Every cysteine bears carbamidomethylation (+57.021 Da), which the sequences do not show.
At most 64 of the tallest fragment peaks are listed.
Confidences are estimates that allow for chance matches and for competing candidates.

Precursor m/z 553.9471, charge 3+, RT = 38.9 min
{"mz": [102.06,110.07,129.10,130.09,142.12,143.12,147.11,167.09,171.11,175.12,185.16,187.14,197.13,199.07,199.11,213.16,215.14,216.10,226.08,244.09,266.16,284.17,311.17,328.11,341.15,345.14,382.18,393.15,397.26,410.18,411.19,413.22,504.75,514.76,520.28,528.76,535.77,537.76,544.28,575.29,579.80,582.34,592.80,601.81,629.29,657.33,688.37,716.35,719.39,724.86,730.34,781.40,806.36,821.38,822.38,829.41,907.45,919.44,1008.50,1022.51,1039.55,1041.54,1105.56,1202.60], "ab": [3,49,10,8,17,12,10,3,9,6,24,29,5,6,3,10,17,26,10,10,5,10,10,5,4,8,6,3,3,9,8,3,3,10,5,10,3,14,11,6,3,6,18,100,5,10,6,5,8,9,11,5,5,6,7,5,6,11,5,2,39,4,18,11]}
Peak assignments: imm E at 102.06 | imm H at 110.07 | y1-H2O at 129.10 | y1-NH3 at 130.09 | y1 at 147.11 | int. PT-CO at 171.11 | a2 at 187.14 | b2-H2O at 197.13 | int. PT at 199.11 | b2 at 215.14 | int. TN at 216.10 | int. NE-H2O at 226.08 | int. NE at 244.09 | y2-H2O at 266.16 | y2 at 284.17 | b3-H2O at 311.17 | int. NEP at 341.15 | int. TNE at 345.14 | y3 at 397.26 | y9++ at 504.75 | y10-H2O++ at 544.28 | y5 at 582.34 | y11-H2O++ at 592.80 | y11++ at 601.81 | y12-H2O++ at 657.33 | y6 at 719.39 | y8 at 907.45 | y9 at 1008.50 | y10 at 1105.56 | y11 at 1202.60
Putative IDs: {"ITNEPPTGMHANLHK": "99%"}
Molecular formula: C71H114N22O22S
Precursor mass error: -0.2 ppm
Observed mass: 1658.819 Da
Apparently also in the isolation window: VLNTGHPLVTSEHTR [z=3] - y1 at 175.12 | b2 at 213.16 | y3 at 413.22 | y5 at 629.29 | y6 at 730.34 | y7 at 829.41 | y9 at 1039.55

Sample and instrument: The biological material was derived from Homo sapiens. Conditions of this sample: material: ejaculated spermatozoa. Protease: trypsin. Fragmentation was done with HCD.